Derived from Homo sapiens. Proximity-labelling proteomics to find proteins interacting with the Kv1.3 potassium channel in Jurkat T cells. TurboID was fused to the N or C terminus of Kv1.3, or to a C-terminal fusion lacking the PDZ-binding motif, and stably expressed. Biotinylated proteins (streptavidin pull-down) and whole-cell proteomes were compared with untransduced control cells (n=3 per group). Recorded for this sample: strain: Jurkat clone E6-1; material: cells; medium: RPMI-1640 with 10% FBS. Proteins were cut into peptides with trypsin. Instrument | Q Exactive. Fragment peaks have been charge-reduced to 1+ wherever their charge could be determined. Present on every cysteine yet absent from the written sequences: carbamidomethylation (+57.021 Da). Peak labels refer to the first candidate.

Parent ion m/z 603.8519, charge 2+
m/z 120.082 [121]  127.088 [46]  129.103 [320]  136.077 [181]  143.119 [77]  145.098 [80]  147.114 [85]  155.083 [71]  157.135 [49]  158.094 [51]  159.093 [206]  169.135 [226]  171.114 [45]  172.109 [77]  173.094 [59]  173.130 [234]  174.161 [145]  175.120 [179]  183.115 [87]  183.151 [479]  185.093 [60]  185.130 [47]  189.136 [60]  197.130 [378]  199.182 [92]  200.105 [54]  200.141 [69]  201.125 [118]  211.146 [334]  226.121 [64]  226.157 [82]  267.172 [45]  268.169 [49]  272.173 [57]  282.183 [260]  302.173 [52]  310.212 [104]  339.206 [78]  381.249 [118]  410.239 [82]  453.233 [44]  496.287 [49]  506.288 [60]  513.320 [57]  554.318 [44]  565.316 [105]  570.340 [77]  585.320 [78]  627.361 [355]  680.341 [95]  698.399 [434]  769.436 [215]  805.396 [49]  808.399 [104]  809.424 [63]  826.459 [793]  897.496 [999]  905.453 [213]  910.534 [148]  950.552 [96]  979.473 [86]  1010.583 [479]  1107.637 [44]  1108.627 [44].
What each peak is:
- y1 +R, 175.12
- y2 +P, 272.17
- y8, 1010.58
- y9 +P, 1107.64
- y9++, 554.32
- b2 +VP, 197.13
- y1-NH3, 158.09
- a2, 169.14
Likeliest peptide: VPEERKPVPR 0.90
Modifications: none | Chemical formula: C53H91N17O15 | Calculated monoisotopic mass: 1205.6881 Da | Matched intensity: 15% | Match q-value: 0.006 | Taxon: Homo sapiens | Observed mass: 1205.689 Da | Residues the ladder does not order: E3-V8